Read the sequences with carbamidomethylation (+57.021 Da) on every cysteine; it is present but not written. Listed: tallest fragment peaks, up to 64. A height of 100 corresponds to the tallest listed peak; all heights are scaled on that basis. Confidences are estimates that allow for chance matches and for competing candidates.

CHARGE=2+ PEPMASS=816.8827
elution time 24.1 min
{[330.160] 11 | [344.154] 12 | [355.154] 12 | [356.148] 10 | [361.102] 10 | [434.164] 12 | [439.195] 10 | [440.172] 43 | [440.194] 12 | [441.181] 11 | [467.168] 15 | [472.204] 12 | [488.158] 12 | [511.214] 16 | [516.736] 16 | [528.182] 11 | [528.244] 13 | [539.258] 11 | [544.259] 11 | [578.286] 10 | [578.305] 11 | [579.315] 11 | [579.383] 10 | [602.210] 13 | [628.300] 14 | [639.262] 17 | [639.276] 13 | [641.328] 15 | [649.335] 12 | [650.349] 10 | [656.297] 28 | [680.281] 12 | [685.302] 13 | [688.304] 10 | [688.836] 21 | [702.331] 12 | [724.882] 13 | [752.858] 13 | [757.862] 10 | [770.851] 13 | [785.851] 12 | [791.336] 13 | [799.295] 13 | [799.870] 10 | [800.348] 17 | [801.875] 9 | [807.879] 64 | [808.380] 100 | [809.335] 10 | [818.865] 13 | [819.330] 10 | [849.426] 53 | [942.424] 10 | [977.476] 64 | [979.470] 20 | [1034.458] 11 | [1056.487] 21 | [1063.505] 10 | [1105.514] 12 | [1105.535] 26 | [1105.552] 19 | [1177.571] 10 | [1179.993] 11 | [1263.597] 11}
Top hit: QAGAEAQGAAEAFQQR
Chance of being right: 90%
Modifications: none
Elemental formula: C67H105N23O25
Error: -8.8 ppm
Intensity explained: 47%
Cleavages seen: 7 of 15
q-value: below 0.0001
Organism: Homo sapiens
Order not shown by the fragments: A2-G3, A4-A6, G8-A9, A10-E11, F13-R16
Labelled peaks: 439.195 is b5-H2O, 440.172 is b5-NH3, 511.214 is b6-NH3, 528.244 is b6, 544.259 is y10-H2O^2, 578.305 is y4, 628.300 is a7, 639.276 is b7-NH3, 649.335 is y5, 656.297 is b7, 688.836 is y13^2, 752.858 is y15^2, 807.879 is prec-H2O^2, 808.380 is prec-NH3^2, 849.426 is y7, 977.476 is y9, 1105.535 is y10

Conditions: Species: Homo sapiens. Experimental condition: material: esophagogastric junction tissue. Digestion of the proteins employed trypsin. Instrument | autoflex.